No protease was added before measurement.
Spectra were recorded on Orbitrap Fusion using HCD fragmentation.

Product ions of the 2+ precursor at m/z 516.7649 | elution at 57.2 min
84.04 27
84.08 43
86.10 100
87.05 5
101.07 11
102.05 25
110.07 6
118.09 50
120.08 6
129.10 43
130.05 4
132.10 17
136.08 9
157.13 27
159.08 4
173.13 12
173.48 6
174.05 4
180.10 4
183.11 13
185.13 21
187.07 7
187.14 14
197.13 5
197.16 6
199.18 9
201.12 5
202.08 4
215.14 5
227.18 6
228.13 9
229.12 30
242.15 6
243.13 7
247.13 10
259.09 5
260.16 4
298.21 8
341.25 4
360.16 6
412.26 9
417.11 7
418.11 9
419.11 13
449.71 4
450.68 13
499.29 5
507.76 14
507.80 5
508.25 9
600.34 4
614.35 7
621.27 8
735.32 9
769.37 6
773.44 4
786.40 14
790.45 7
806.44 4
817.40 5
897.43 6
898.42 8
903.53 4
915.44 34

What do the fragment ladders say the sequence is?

Converting the precursor at m/z 516.7649 (2+) to neutral mass gives 1031.515 Da.

y series read C-terminus first; origin at water plus a proton (19.018):
y1 118.09: +99.07 = V
y2 247.13: +129.04 = E
y(n) 621.27: +374.14 = a stretch that the mass alone does not identify
y(n) 735.32: +114.05 = N
Interval from the last y ion to the full peptide (MH+): 297.20 = a stretch that the mass alone does not identify

b ions read from the N-terminal end; the starting point is a proton (1.007):
b2 185.13: +184.12 = possibly A + L/I
b3 298.21: +113.08 = L/I
b4 412.26: +114.05 = N
b5 499.29: +87.03 = S
b6 600.34: +101.05 = T
b(n) 786.40: +186.06 = possibly W, or A + D, or E + G
b(n) 915.44: +129.04 = E
Taking water and the last b ion from MH+ leaves 99.07 = V

So far the sequence reads [184.12 Da]LNST[186.06 Da]EV, with masses in place of the unread parts. Leu and Ile weigh the same, so both are written L.

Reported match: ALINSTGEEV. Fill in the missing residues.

AL accounts for the 184.12 gap (calc. 184.121).
GE accounts for the 186.06 gap (calc. 186.064).
The whole peptide comes to 1031.514 Da, against 1031.515 measured.

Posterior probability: 99%
Explained peaks: 86.10 is imm(L/I); 118.09 is y1; 915.44 is b9; 229.12 is y2-H2O; 84.04 is imm(E-H2O); 157.13 is a2; 102.05 is imm(E); 185.13 is b2; 786.40 is b8; 507.76 is precursor-H2O++; 247.13 is y2; 412.26 is b4; 199.18 is internal-LI-CO; 228.13 is internal-IN; 735.32 is y7; 508.25 is precursor-NH3++; 298.21 is b3; 898.42 is b9-NH3; 621.27 is y6; 187.07 is internal-GE; 897.43 is b9-H2O; 769.37 is b8-NH3; 227.18 is internal-LI; 499.29 is b5; 87.05 is imm(N); 259.09 is internal-EE; 159.08 is internal-TG; 202.08 is internal-NS; 600.34 is b6